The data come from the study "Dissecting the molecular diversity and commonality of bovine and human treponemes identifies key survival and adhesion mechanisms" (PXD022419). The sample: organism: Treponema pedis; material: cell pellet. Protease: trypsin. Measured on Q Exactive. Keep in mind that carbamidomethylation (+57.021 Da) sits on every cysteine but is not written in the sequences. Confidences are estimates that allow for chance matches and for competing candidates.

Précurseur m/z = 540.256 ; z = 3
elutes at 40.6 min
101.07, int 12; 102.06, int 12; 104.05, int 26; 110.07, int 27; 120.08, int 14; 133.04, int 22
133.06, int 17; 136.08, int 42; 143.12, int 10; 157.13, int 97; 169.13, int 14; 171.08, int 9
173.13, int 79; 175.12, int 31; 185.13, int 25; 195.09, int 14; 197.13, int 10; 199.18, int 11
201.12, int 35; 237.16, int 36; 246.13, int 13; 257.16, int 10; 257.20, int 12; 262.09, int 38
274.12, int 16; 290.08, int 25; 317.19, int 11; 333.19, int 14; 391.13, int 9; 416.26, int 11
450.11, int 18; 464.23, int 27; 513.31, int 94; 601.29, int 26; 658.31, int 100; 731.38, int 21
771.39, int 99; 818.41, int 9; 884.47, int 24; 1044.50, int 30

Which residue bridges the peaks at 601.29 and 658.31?
A residue mass of 57.02, that of glycine (G), matches the observed gap of 57.02.

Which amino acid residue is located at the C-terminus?
Arginine (R)

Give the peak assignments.
175.12  y1
333.19  y3
464.23  y4
601.29  y5
658.31  y6
771.39  y7
884.47  y8
1044.50  y9
185.13  b2
157.13  a2
195.09  int(GH)
246.13  int(CI-CO)
262.09  int(TC)
274.12  int(CI)
290.08  int(CE)
391.13  int(TCE)
450.11  int(CEC)
102.06  imm(E)
104.05  imm(M)
110.07  imm(H)
133.04  imm(C(cam))

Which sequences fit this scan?
* ALTCECIIGHMASR (prob. 0.99)
Likely interfering peptide: TVIICNTSSMPVAAR, charge 3, m/z 540.61; its peaks: b2 201.12, y3 317.19, y4 416.26, y5 513.31, y7 731.38, y8 818.41